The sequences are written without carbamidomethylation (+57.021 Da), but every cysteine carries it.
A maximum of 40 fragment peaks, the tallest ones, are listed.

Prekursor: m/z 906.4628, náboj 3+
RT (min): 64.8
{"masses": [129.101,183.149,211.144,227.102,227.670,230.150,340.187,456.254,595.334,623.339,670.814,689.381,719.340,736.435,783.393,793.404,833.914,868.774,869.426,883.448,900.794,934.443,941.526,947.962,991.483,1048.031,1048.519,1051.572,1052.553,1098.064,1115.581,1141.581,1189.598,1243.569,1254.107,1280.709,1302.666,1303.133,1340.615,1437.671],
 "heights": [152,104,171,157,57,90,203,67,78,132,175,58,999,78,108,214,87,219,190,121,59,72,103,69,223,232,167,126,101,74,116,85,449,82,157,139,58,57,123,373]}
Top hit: LPEPSVLSEVTKPPPCLENSSPPSR
Certainty: firm, 99%
Also possible: -
Mods: only the fixed ones | Precursor mass error: -2.8 ppm | Matched intensity: 80% | Backbone bonds with an ion: 13 of 24 | Source protein: Protein phosphatase 1 regulatory subunit 12C (PPP1R12C, Q9BZL4) | Species: Homo sapiens | Precursor neutral mass: 2716.367 Da
Peak labels:
  183.149 a2
  211.144 b2
  227.102 PE internal
  230.150 TK internal
  340.187 b3
  456.254 y4
  623.339 b6
  670.814 y12^2
  689.381 b13^2
  719.340 y13^2
  736.435 b7
  783.393 y14^2
  793.404 y22^3
  833.914 y15^2
  868.774 y24^3
  883.448 y16^2
  900.794 p-NH3^3
  947.962 y17^2
  991.483 y18^2
  1048.031 y19^2
  1051.572 b10
  1189.598 y22^2
  1243.569 y11
  1254.107 y23^2
  1280.709 b12
  1302.666 y24^2
  1340.615 y12
  1437.671 y13

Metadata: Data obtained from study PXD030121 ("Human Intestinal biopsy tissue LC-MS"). Material from Homo sapiens was analysed. Conditions of this sample: material: colon biopsy tissue; clinical group: severe ulcerative colitis; treatment: none (no infliximab history). Proteolysis was carried out with trypsin. For these measurements the instrument was Orbitrap Exploris 480 and fragmentation was done by HCD.